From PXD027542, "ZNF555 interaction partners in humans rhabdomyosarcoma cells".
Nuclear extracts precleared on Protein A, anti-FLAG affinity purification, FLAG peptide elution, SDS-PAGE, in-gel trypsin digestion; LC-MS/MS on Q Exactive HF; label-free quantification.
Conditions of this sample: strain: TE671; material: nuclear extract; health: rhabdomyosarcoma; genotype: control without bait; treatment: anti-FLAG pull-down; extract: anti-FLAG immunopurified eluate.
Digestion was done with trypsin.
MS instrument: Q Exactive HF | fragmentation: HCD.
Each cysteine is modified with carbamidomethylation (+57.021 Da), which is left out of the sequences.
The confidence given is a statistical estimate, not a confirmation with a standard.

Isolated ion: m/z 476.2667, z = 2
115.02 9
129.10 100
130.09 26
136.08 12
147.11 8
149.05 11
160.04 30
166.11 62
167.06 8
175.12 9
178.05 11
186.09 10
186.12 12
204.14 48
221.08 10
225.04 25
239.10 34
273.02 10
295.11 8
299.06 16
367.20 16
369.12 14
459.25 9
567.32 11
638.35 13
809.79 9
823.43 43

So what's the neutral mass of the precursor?
(m/z − 1.00728) × 2 = 950.519 Da.

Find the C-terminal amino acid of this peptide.
Lysine, K.

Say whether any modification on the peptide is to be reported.
None to report.

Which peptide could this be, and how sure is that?
KGQASLYGK
How sure: 0.99
Competing matches: none in contention

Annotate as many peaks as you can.
y1 (147.11), y2 (204.14), y3 (367.20), y5 (567.32), y6 (638.35), y8 (823.43), b2 (186.12), y1-H2O (129.10), y1-NH3 (130.09), immonium Y (136.08)

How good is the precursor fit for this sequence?
That is an error of +0.3 ppm, since the calculated m/z is 476.2665.

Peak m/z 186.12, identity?
Peak at m/z 186.12, assigned b2: the first 2 residues (KG), charge 1+.

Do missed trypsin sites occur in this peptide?
Number missed: 1, directly after K1.